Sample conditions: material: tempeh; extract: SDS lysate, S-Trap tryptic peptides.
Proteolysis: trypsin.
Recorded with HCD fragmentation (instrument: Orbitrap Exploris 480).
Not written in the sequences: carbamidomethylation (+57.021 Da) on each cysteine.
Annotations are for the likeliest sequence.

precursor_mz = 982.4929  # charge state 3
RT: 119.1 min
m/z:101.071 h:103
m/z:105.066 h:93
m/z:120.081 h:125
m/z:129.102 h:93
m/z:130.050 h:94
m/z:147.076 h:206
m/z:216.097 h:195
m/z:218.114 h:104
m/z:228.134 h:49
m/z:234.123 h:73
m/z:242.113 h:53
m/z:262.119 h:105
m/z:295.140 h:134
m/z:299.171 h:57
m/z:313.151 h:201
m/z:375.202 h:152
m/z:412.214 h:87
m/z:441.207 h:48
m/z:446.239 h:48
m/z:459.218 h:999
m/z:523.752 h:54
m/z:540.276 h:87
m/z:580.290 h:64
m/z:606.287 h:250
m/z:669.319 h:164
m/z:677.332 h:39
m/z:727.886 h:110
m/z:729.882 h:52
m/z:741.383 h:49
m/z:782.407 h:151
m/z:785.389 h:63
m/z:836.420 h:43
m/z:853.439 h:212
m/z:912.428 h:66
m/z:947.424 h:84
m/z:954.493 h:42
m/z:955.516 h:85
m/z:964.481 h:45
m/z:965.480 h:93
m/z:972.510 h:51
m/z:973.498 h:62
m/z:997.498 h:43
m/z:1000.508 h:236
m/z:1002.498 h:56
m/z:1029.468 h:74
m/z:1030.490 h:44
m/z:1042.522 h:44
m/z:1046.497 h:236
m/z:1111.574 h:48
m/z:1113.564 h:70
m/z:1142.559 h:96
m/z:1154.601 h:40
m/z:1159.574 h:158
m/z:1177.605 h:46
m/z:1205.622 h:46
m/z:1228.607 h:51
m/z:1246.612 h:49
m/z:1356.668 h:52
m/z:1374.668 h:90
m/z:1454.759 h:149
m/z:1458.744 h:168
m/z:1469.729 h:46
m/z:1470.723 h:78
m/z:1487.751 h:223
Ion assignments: y5 at 459.218, y6 at 606.287, b10 at 1046.497, b14 at 1487.751, y1 at 147.076, internal-PSQ at 313.151, internal-SQ at 216.097, y14 at 1458.744, internal-PSQVQE at 669.319, b11 at 1159.574, b3 at 375.202, internal-PSQ-18 at 295.140, F immonium at 120.081, b2 at 262.119, y2 at 218.114, Q immonium at 101.071, b11-17 at 1142.559, y1-17 at 130.050, b13 at 1374.668, internal-PSQVQ at 540.276, b9 at 947.424, b14-17 at 1470.723, b10-17 at 1029.468, a2 at 234.123, internal-PGS at 242.113, b13-18 at 1356.668, b12-18 at 1228.607, b12 at 1246.612, internal-QV at 228.134, y5-18 at 441.207, b4 at 446.239, b14-18 at 1469.729, y10-17 at 1030.490, y7 at 677.332
What it could be:
  NFLAGSQDNVISQIPSQVQELAFPGSAQ (almost certain)
Molecular formula: C129H201N35O44
Calculated mass: 2944.4567 Da
Backbone bonds with an ion: 14 of 27